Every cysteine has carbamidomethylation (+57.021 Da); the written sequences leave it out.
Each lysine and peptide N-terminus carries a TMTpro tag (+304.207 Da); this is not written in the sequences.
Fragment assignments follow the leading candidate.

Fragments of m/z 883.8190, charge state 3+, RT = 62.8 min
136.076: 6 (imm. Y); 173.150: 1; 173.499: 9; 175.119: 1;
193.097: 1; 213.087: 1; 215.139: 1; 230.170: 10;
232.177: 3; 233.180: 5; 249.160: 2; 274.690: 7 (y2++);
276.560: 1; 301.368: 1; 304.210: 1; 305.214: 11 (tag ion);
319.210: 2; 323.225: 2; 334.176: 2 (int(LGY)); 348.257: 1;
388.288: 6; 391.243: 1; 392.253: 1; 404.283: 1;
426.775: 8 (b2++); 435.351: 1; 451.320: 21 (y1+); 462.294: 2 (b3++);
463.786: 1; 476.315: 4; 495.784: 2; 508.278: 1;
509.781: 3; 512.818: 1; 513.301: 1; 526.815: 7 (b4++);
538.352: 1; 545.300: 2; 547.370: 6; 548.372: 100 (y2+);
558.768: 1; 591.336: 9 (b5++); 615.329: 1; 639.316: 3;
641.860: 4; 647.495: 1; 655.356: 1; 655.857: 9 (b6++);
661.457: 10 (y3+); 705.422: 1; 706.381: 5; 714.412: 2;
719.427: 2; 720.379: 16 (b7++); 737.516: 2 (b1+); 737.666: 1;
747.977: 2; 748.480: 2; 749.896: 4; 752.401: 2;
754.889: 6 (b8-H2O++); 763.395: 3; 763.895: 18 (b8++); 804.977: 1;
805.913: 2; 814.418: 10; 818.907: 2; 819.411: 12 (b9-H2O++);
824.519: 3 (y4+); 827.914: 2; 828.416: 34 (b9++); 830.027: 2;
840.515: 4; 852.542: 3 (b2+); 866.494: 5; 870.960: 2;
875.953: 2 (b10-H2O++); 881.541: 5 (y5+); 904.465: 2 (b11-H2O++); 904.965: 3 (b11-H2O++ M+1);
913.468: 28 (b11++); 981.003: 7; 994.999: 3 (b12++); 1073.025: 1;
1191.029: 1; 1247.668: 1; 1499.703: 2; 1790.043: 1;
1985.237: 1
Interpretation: KDAEEEESELGYIPK, firm, 99%
Mods: only the fixed ones | Chemical formula: C99[13C]21H192N20[15N]6O39 | Calculated mass: 2648.4367 Da | Error: -0.6 ppm | Matched intensity: 67% | Bond coverage: 14 of 14 | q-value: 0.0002 | Measured neutral mass: 2648.435 Da | Order not fixed by the main ion series: none

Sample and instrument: The sample was taken from Rattus norvegicus. Experimental condition: material: whole brain. The protease here was trypsin. Setup: Orbitrap Fusion, HCD.